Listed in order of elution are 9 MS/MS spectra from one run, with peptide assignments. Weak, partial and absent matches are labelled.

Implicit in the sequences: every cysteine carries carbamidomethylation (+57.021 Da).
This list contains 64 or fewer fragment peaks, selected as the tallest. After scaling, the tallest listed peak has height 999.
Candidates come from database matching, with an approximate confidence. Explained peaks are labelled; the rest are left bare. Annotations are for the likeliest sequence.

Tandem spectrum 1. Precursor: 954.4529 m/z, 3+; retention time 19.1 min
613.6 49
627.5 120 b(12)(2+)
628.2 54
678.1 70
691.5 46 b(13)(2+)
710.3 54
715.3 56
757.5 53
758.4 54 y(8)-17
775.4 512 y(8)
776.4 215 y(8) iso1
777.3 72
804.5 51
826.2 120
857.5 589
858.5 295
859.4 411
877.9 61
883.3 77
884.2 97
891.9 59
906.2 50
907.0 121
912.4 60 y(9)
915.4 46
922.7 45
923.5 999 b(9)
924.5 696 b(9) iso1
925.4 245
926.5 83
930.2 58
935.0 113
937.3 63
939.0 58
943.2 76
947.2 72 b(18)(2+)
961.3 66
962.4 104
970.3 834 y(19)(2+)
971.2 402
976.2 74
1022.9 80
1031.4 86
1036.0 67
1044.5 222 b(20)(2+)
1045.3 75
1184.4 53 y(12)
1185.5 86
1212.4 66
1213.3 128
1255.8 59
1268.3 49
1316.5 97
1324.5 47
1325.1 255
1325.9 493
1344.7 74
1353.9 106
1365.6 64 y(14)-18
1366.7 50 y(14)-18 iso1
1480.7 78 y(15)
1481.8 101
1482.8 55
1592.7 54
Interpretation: GRPQGPSQDSSRQPQASQGHPSQSGSGR, probability 90%
Monoisotopic mass: 2860.3309 Da | Explained intensity: 41% | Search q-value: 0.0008

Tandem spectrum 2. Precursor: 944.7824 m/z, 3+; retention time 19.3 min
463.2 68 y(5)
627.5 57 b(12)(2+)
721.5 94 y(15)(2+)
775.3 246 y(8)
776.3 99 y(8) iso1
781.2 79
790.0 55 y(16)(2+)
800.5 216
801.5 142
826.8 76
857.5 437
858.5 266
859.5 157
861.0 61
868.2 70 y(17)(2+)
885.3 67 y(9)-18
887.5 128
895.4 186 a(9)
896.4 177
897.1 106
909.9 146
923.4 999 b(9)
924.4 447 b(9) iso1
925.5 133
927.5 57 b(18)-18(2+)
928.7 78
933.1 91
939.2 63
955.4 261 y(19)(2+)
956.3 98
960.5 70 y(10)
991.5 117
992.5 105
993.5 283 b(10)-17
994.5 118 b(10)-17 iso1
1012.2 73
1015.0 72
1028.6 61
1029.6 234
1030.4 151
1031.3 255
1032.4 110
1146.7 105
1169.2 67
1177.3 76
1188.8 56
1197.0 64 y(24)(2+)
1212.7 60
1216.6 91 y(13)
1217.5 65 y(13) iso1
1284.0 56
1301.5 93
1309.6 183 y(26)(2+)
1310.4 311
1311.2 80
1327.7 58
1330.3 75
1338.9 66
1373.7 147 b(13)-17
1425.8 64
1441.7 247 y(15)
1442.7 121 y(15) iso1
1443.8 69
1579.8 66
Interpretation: GRPQGPSQDSSRHPQAGQGQPSQSGSGR isolated at M+1, probability 70% or GRPEGPSQDSSRHPQAGQGQPSQSGSGR, probability 20%

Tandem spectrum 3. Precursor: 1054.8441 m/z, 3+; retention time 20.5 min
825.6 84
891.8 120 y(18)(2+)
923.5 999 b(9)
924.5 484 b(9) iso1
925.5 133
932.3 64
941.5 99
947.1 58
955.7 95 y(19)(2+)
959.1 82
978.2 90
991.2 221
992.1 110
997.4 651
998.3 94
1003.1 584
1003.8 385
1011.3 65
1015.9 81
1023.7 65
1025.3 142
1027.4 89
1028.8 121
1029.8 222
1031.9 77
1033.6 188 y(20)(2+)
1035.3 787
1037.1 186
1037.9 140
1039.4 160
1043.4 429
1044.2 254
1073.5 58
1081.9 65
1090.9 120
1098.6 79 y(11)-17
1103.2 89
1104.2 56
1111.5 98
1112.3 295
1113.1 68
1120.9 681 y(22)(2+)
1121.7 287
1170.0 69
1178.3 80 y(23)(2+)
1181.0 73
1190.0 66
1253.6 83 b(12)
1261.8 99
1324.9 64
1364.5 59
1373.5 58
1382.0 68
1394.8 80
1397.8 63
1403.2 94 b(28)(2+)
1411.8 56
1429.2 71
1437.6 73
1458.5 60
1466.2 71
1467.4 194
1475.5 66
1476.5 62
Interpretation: GRPQGPSQDSSRQPQAGQGQPSQSGSGRSPR, probability 90%
Monoisotopic mass: 3161.5059 Da | Explained intensity: 27% | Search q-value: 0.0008

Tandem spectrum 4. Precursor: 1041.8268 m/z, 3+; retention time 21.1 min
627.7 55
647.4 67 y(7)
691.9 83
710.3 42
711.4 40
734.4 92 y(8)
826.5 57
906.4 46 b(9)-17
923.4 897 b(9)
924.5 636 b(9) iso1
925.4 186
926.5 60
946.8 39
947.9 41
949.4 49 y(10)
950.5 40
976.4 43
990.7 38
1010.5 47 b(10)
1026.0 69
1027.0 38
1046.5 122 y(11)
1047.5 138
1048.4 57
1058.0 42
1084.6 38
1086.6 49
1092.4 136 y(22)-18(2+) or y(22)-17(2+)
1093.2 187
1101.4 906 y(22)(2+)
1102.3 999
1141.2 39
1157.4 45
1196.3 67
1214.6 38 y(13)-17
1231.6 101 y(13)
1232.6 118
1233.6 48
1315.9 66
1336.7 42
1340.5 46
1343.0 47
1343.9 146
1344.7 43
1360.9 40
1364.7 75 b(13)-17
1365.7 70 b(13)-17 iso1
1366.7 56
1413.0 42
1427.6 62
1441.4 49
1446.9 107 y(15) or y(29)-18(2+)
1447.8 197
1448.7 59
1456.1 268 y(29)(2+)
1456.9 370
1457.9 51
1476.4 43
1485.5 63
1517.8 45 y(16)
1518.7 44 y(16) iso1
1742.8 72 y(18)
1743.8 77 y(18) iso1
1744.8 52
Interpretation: GRPQGPSQDSSRQPQASQGQPSQSGSGSSPR, probability 90%
Monoisotopic mass: 3122.4474 Da | Explained intensity: 49% | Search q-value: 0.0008

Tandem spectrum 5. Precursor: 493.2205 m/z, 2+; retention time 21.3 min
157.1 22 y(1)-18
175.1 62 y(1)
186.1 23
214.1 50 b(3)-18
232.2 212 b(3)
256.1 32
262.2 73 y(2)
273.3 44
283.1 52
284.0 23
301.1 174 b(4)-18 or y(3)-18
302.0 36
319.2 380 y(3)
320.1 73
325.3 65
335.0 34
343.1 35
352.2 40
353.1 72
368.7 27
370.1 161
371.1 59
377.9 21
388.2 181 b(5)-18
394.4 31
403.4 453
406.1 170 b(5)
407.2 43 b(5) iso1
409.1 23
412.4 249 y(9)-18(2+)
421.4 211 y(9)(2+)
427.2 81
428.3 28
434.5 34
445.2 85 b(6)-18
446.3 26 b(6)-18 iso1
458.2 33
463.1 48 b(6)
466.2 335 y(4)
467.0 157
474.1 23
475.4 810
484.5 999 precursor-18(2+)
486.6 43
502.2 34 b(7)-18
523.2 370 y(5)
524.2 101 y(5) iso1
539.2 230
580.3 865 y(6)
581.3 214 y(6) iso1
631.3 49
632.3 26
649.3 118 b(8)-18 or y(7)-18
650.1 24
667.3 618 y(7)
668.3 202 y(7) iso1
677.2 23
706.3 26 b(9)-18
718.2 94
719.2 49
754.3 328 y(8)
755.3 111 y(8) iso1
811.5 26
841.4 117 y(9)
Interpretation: SGSSSGGFGSR, probability 99%
Monoisotopic mass: 984.4261 Da | Explained intensity: 68% | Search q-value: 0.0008

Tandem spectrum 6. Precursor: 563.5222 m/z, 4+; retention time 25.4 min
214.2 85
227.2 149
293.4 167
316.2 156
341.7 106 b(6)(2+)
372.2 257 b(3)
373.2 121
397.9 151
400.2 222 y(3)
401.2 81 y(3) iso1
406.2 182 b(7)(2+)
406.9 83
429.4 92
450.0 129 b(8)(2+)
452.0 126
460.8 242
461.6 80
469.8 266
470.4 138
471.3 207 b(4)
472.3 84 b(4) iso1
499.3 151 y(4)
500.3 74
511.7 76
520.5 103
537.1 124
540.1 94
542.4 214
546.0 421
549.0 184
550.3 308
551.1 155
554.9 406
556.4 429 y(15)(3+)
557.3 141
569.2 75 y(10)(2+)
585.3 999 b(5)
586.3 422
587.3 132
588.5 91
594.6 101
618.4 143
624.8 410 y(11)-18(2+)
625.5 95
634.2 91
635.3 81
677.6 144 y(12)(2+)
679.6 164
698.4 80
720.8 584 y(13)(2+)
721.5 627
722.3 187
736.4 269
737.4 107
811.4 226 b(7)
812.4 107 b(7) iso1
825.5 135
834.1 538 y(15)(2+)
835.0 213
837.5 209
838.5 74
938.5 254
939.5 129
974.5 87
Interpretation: RSQVNPESSEGEEHSVVPQR, probability 99%
Monoisotopic mass: 2250.0625 Da | Explained intensity: 39% | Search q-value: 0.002

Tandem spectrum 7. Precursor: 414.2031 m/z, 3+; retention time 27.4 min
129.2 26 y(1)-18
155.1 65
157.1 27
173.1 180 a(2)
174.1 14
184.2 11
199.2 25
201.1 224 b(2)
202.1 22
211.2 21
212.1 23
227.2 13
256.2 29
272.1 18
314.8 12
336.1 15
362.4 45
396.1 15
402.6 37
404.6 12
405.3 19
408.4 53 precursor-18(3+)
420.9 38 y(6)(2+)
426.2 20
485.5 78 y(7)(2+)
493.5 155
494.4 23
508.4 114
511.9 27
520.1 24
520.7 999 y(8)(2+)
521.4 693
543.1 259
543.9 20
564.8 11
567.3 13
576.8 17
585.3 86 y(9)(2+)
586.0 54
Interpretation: AEAESWYRTK, probability 99%
Monoisotopic mass: 1239.5884 Da | Explained intensity: 48% | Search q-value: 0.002

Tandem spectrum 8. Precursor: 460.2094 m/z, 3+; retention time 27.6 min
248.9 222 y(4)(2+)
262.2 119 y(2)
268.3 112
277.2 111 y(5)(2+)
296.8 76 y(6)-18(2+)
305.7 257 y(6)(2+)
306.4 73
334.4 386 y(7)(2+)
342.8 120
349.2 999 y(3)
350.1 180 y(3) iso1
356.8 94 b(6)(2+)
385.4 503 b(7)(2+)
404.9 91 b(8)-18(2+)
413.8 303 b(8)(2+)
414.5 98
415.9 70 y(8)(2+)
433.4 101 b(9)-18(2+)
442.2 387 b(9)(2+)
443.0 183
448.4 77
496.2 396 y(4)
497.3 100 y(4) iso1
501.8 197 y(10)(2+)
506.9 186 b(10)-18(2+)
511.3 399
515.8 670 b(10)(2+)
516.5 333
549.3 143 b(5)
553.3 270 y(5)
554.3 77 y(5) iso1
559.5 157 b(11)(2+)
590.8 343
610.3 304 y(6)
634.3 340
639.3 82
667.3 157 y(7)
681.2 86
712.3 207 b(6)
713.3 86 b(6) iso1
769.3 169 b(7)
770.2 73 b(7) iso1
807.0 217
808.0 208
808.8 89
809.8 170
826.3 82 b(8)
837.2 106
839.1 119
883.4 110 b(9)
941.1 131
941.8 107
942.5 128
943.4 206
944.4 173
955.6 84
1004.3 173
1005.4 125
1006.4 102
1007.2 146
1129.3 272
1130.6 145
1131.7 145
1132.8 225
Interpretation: RYGGDYGGGFSSR, probability 99%
Monoisotopic mass: 1377.6062 Da | Explained intensity: 58% | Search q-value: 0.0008

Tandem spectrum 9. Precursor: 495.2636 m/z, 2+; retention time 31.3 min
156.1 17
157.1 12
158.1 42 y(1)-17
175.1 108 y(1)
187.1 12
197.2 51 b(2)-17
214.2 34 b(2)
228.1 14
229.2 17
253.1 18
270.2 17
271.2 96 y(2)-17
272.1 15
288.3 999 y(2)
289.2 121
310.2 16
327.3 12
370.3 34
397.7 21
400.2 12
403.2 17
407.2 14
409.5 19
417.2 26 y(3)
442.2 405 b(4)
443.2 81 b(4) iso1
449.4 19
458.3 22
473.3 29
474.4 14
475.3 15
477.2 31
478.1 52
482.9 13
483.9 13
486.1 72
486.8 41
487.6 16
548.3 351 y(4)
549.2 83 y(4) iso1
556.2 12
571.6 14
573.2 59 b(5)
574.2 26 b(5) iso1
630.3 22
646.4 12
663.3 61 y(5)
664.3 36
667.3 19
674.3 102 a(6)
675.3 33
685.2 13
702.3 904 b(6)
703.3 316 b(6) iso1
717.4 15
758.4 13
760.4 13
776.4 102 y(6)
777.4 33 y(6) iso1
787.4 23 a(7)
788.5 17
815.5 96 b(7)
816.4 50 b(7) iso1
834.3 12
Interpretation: GRLDMELR, probability 99%
Monoisotopic mass: 988.5124 Da | Explained intensity: 81% | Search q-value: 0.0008

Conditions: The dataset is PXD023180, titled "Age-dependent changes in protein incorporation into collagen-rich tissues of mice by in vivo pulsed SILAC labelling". This sample is of Mus musculus origin. Bone/cartilage: DTT/IAA, 4 M GuHCl, trypsin; plasma and cryomilled skin: urea/SDS extraction, methanol/chloroform precipitation, trypsin; C18 SPE. Nano-LC (50 cm EASY-Spray, 60 min gradient) on Orbitrap Fusion Lumos or Q Exactive HF. Conditions of this sample: treatment: pulsed SILAC heavy lysine diet. Proteins were proteolysed with trypsin. Peptide fragmentation: CID. Expect fragment mass errors of up to 0.5 m/z.